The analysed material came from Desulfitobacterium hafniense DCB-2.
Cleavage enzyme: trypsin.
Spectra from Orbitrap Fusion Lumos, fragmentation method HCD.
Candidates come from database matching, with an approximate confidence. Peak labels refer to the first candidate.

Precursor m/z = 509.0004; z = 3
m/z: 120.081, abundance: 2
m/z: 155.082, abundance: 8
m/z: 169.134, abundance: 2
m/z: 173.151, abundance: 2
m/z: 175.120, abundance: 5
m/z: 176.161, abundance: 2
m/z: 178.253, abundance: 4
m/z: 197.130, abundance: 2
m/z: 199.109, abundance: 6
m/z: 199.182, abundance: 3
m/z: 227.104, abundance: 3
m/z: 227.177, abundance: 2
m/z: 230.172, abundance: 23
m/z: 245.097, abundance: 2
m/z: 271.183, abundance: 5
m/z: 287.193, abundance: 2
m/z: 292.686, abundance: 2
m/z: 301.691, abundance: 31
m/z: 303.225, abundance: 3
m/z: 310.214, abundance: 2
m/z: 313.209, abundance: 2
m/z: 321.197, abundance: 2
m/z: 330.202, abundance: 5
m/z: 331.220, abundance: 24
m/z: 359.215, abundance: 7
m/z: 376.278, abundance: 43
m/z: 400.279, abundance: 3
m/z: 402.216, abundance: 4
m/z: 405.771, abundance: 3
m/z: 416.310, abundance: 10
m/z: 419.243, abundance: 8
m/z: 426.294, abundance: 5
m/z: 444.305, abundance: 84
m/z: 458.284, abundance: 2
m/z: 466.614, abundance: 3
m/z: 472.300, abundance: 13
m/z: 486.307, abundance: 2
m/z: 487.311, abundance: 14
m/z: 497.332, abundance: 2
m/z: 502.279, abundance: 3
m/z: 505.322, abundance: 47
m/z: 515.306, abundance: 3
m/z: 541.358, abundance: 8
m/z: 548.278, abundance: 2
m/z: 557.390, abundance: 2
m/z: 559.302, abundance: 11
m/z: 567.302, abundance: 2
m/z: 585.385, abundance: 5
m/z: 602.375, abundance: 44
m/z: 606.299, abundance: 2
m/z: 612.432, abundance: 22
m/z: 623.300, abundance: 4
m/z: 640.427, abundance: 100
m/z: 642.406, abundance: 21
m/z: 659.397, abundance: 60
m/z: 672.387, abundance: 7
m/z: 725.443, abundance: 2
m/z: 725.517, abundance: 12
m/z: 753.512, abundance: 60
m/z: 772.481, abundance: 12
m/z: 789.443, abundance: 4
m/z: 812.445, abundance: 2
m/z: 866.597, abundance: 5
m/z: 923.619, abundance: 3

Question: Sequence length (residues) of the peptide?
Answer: The peptide is 10 residues long.

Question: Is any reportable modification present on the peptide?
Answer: Reportable modification: yes; a TMT 6/10/11-plex tag on the N-terminus and a TMT 6/10/11-plex tag on K10.

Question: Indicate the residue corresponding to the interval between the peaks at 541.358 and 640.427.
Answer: The gap comes to 99.069. The residue that fits is valine (V), residue mass 99.068.

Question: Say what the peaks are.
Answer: y1 at 376.278 | y2 at 505.322 | y3 at 602.375 | y3++ at 301.691 | y4 at 659.397 | y4++ at 330.202 | y5 at 772.481 | b1 at 331.220 | b2 at 444.305 | b3 at 541.358 | b4 at 640.427 | b5 at 753.512 | b6 at 866.597 | b7 at 923.619 | y2-H2O at 487.311 | y3-H2O++ at 292.686 | y4-H2O++ at 321.197 | b2-H2O at 426.294 | a1 at 303.225 | a2 at 416.310 | a4 at 612.432 | a5 at 725.517 | int. GP at 155.082 | int. PV-CO at 169.134 | int. PV at 197.130 | int. PE-CO at 199.109 | int. LL-CO at 199.182 | int. PE at 227.104 | int. LL at 227.177 | int. IPV at 310.214 | tag ion at 230.172

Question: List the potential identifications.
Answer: [+229.1629]-TIPVLLGPEK[+229.1629] (confidence 99%)
Probable second peptide in the scan: [+229.1629]-ELLGM[+15.9949]LGM[+15.9949]PFR [z=3] - y1 at 175.120 | y3 at 419.243 | b2 at 472.300 | b3 at 585.385 | y5 at 623.300 | b4 at 642.406 | b5 at 789.443